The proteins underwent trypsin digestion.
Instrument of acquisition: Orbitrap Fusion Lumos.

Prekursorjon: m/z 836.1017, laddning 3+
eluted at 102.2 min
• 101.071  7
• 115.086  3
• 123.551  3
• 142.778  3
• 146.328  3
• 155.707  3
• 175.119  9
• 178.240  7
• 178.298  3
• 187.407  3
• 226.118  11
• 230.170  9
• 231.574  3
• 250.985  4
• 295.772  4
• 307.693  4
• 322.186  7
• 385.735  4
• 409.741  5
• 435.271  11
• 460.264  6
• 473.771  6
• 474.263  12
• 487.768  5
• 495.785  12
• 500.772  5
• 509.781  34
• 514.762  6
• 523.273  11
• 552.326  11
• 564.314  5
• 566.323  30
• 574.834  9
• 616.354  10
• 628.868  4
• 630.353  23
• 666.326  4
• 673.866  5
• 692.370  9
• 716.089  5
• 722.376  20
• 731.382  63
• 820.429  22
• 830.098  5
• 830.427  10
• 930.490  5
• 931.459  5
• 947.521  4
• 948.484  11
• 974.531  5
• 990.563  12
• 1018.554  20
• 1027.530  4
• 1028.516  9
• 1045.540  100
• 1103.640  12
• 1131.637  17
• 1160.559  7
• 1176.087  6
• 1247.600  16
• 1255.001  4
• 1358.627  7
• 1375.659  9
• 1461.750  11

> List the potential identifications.
[TMT6plex]-VRETMTALQSDPQQQELFR - near certain, 99%

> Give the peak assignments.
{"101.071": "immonium Q", "175.119": "y_1", "226.118": "int PQ", "230.170": "tag ion", "307.693": "b_3^2", "322.186": "y_2", "435.271": "y_3", "474.263": "b_6^2", "500.772": "b_7-H2O^2", "509.781": "b_7^2", "514.762": "y_8-NH3^2", "523.273": "y_8^2", "564.314": "y_4", "566.323": "b_8^2", "630.353": "b_9^2", "673.866": "b_10^2", "692.370": "y_5", "722.376": "b_11-H2O^2", "731.382": "b_11^2", "820.429": "y_6", "830.098": "precursor-H2O^3", "830.427": "precursor-NH3^3", "930.490": "b_6-NH3", "931.459": "y_7-NH3", "947.521": "b_6", "948.484": "y_7", "990.563": "a_7", "1018.554": "b_7", "1027.530": "y_8-H2O", "1028.516": "y_8-NH3", "1045.540": "y_8", "1103.640": "a_8", "1131.637": "b_8", "1160.559": "y_9", "1247.600": "y_10", "1358.627": "y_11-NH3", "1375.659": "y_11", "1461.750": "b_11"}

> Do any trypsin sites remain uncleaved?
The peptide has 1, after R2.

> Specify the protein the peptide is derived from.
Very long-chain specific acyl-CoA dehydrogenase, mitochondrial (ACADVL, A0ABI7XNW4), residues 642 to 660.